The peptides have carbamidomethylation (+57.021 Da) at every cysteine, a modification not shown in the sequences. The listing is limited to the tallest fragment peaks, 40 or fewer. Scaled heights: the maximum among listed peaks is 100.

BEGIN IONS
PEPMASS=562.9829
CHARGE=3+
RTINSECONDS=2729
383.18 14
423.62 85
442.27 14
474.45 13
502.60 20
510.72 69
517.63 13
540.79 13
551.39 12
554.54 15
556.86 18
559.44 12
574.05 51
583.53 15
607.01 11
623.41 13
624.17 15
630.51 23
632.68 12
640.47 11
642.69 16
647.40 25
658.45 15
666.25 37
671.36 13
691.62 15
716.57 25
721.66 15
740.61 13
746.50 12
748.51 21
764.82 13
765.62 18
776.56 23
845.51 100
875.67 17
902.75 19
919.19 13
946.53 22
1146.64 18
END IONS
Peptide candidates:
1) ASPTAISLTPGSSTLKR - 99%
PTMs: none; Error: -2.6 ppm; Bonds covered: 8 of 16; Source protein: Striated muscle preferentially expressed protein kinase isoform X1 (SPEG, A0A6J0TNS4); Location: 2360-2376; Taxon: Pogona vitticeps
Peak identities: 845.51: y8, 423.62: y8 2+, 510.72: y15 3+, 574.05: y11 2+, 666.25: y13 2+, 716.57: y14 2+, 630.51: y12 2+, 946.53: y9, 748.51: y7, 1146.64: y11, 383.18: y11 3+, 764.82: y15 2+

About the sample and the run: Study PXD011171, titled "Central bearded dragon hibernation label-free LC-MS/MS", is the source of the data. Sample source (organism): Pogona vitticeps. Peptides were produced with trypsin as the protease. Acquisition instrument: Orbitrap Fusion Lumos. Fragment m/z values are accurate only to about 0.5.